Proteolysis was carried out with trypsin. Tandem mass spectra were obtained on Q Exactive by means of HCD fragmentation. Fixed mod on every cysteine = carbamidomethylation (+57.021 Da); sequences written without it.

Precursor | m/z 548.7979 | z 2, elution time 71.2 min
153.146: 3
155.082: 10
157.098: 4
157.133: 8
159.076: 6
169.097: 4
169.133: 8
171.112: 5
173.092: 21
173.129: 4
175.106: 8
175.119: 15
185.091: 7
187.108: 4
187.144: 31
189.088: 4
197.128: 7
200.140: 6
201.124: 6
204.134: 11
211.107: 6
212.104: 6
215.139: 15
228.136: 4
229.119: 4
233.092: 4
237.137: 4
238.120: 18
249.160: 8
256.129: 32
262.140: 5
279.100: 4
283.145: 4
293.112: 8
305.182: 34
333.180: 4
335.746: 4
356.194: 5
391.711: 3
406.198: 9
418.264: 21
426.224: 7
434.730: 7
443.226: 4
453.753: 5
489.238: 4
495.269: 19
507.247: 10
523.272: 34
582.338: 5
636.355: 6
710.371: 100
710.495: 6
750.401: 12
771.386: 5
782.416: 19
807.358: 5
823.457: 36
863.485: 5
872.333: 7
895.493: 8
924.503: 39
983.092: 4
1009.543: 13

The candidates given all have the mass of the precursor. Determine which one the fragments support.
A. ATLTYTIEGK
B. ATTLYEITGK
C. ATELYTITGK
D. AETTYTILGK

Option B, ATTLYEITGK.

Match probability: 0.99
Assignments: 155.082: b2-H2O+, 159.076: TG internal, 173.092: b2+, 187.108: y2-NH3+, 187.144: TL-CO internal, 197.128: TL-H2O internal, 204.134: y2+, 215.139: TL internal, 256.129: b3-H2O+, 293.112: YE internal, 305.182: y3+, 406.198: LYE internal, 418.264: y4+, 453.753: y8-H2O++, 507.247: TLYE internal, 710.371: y6+, 823.457: y7+, 924.503: y8+
Apparently also in the isolation window: RPTLNEALNLPHNR, charge 3, m/z 548.97; its peaks: 175.119: y1+, 523.272: y4+, 582.338: b5+, 636.355: y5+, 750.401: y6+, 782.416: b7+, 863.485: y7+, 1009.543: b9+